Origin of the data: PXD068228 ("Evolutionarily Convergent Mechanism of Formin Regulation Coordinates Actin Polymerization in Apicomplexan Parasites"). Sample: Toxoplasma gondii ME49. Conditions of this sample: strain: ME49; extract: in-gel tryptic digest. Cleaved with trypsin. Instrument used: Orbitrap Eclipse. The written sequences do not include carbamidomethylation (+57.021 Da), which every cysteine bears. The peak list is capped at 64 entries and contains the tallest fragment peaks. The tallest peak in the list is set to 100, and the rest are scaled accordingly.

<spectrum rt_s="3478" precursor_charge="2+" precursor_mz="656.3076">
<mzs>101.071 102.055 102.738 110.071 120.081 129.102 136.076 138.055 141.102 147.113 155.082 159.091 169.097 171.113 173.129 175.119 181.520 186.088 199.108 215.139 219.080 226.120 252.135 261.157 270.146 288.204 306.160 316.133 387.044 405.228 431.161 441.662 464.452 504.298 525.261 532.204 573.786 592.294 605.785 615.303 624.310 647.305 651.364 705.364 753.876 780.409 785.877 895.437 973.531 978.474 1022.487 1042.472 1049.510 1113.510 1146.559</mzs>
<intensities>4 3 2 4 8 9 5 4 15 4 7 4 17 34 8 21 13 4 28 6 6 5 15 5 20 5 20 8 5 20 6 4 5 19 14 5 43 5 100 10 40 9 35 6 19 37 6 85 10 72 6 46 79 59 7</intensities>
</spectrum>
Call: TPAM(+15.99)DEFVVMR, 99%
Modified residues: oxidation on M4
Precursor mass error: +0.6 ppm
Bonds covered: 10 of 10
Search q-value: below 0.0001
From protein: Rhoptry kinase family protein ROP11 (Incomplete catalytic triad) (ROP11, S8G6C2)
Taxon: Toxoplasma gondii
Precursor neutral mass: 1310.601 Da
Stretches of unproven order: none
Fragment assignments:
y10(2+): 605.79
y7: 895.44
y9-CH4SO: 1049.51
y8-CH4SO: 978.47
y9: 1113.51
y8: 1042.47
y10-CH4SO(2+): 573.79
parent-CH4SO(2+): 624.31
y6: 780.41
y5: 651.36
a2: 171.11
b2: 199.11
y1: 175.12
b3: 270.15
y2: 306.16
y3: 405.23
y4: 504.30
PA internal: 169.10
b3-H2O: 252.14
PA-CO internal: 141.10
parent-H2O(2+): 647.31
PAM(+15.99) internal: 316.13
Imm-F: 120.08
y10-CH4SO: 1146.56
PAM(+15.99)D internal: 431.16
AM(+15.99) internal: 219.08
b5: 532.20
Imm-E: 102.06